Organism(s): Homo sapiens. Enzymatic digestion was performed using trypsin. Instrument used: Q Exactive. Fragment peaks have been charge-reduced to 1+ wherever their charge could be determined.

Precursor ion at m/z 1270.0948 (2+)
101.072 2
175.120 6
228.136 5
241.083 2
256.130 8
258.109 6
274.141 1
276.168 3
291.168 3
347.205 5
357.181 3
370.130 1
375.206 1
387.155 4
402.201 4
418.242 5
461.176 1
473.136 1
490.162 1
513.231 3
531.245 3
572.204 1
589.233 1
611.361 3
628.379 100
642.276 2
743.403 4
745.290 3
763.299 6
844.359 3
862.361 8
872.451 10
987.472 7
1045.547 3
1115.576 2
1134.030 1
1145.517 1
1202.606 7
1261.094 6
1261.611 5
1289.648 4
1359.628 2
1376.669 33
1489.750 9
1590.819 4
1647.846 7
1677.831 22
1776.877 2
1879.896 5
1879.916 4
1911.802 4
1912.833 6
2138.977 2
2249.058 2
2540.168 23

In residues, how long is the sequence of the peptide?
The peptide is 24 residues long.

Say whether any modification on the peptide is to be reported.
No, none to report.

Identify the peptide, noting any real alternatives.
SSVQEECVSTISSSKDEDPLAATR
Match confidence: 99%

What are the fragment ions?
628.379 (y_6+), 1376.669 (y_13+), 1677.831 (y_16+), 872.451 (y_8+), 1489.750 (y_14+), 256.130 (b_3-H2O+), 862.361 (b_8+), 987.472 (y_9+), 1202.606 (y_11+), 258.109 (internal QE), 1261.094 (parent-H2O++), 175.120 (y_1+), 763.299 (b_7+), 228.136 (internal VQ), 347.205 (y_3+), 418.242 (y_4+), 1590.819 (y_15+), 743.403 (y_7+), 1289.648 (y_12+), 387.155 (internal QEE), 1879.916 (y_18+), 1911.802 (b_18+), 402.201 (b_4+), 611.361 (y_6-NH3+), 276.168 (y_2+), 531.245 (b_5+), 745.290 (b_7-H2O+), 844.359 (b_8-H2O+), 357.181 (internal VQE), 513.231 (b_5-H2O+), 1115.576 (y_10+), 642.276 (b_6-H2O+), 101.072 (imm. Q), 1359.628 (y_13-NH3+), 2249.058 (y_21-NH3+), 274.141 (b_3+), 490.162 (internal QEEC), 1145.517 (b_11-H2O+)

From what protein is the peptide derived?
tRNA methyltransferase 10 homolog C (TRMT10C, Q7L0Y3), residues 72 to 95.

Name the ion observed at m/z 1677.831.
You are looking at y_16+ at m/z 1677.831, which corresponds to the last 16 residues (STISSSKDEDPLAATR), charge 1+.